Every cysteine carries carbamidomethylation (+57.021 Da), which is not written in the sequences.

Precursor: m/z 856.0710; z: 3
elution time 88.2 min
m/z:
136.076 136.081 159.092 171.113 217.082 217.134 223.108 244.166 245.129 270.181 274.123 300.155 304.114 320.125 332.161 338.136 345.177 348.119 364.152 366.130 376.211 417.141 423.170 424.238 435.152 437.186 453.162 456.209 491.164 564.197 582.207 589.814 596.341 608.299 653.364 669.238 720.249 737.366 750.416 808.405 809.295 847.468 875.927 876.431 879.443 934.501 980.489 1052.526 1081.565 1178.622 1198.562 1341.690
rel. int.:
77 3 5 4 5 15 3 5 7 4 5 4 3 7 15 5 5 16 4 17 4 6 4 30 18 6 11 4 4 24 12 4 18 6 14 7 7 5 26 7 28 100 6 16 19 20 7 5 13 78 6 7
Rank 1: [Formyl]-SSYSESSAVVAEYPFSPPGPPGTPK (85%)
Modified residues: formylation on the N-terminus
Precursor mass error: +0.0 ppm
Share of listed intensity explained: 82%
Bonds covered: 13 of 24
Source protein: Titin (Ttn, A2ASS6)
Protein's organism: Mus musculus
Order not fixed by the main ion series: S1-Y3, S7-E12, P20-T23, P24-K25
Peak identities:
244.17: y2
596.34: y6
653.36: y7
750.42: y8
847.47: y9
424.24: y9^2+
934.50: y10
1081.57: y11
1178.62: y12
589.81: y12^2+
1341.69: y13
366.13: b3
453.16: b4
582.21: b5
669.24: b6
348.12: b3-H2O
435.15: b4-H2O
564.20: b5-H2O
809.30: b8-H2O
338.14: a3
171.11: int(AV)
217.08: int(SE)
217.13: int(PF-CO)
245.13: int(PF)
270.18: int(AVV)
300.16: int(VAE)
304.11: int(SES)
332.16: int(PFS)
345.18: int(SSAV)
364.15: int(AEY)
136.08: Y immonium

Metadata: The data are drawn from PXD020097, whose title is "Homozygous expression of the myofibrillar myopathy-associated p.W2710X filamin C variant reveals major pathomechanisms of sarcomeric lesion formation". The sample under study is from Mus musculus. Conditions of this sample: material: soleus muscle fiber sarcoplasm, laser-microdissected; extract: tryptic digest. Protease for the digest: trypsin. The experiment used Q Exactive as its mass spectrometer.